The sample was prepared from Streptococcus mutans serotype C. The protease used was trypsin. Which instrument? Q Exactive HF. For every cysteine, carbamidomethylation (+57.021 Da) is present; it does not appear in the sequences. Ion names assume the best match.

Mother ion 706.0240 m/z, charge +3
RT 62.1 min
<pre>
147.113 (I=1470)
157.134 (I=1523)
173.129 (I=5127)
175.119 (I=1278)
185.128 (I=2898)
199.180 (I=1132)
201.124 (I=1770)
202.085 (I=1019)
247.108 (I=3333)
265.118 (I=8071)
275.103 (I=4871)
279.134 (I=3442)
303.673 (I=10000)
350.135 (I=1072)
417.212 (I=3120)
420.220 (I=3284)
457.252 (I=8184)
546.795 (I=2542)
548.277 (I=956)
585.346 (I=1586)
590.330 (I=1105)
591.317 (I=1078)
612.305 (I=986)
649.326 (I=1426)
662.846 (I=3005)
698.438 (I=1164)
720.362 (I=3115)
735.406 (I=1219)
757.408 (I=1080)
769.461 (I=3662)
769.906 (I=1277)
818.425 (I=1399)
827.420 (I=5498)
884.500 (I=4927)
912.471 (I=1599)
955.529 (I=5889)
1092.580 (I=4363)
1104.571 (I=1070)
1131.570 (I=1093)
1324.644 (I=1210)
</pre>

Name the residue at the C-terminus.
Arginine (R).

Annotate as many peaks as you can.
[(175.12, "y1"), (457.25, "y4"), (585.35, "y5"), (698.44, "y6"), (769.46, "y7"), (884.50, "y8"), (955.53, "y9"), (1092.58, "y10"), (546.80, "y10++"), (662.85, "y12++"), (769.91, "y14++"), (827.42, "y15++"), (912.47, "y17++"), (350.14, "b3"), (818.43, "y15-H2O++"), (275.10, "b2-H2O"), (265.12, "a2"), (157.13, "int. AI-CO"), (185.13, "int. AI")]

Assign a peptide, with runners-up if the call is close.
EYGIDTLTMHADAIKPGQR [0.99]